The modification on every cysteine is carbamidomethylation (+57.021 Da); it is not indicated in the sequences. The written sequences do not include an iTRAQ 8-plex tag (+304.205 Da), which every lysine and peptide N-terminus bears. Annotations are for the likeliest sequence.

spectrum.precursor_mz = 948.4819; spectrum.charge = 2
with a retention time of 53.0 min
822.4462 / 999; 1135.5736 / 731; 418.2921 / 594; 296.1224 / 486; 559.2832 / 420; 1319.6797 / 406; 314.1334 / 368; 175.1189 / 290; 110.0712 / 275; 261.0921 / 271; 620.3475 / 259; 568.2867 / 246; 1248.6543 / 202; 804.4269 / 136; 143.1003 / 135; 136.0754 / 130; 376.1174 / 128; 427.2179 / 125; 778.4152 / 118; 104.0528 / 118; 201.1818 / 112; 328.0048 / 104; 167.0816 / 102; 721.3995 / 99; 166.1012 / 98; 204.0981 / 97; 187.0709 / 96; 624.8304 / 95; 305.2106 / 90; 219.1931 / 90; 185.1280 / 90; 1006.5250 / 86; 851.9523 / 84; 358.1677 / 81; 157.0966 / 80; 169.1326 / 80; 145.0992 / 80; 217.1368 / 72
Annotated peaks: y2 +NA 204.10, b1 +I 418.29, b3 +SD 620.35, b4 +T 721.40, b5 +T 822.45, b7 +PS 1006.53, b8 +E 1135.57, b9 +L 1248.65, b10 +A 1319.68, y2-NH3 187.07, b5-H2O 804.43, internal LA 185.13, internal PSE-H2O 296.12, internal PSE 314.13, internal PSEL 427.22, immonium M 104.05, whole tag 305.21
Top candidate: ISDTTPSELAIMENA, probability 99%
PTMs: only the fixed ones
Mass error: -0.4 ppm
Share of listed intensity explained: 62%
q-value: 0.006
Organism: Ctenopharyngodon idella

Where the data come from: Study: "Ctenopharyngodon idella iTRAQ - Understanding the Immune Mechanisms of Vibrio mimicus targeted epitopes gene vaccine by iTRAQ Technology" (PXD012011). The biological material was derived from Ctenopharyngodon idella. Enzyme: trypsin. The spectra were recorded on Q Exactive.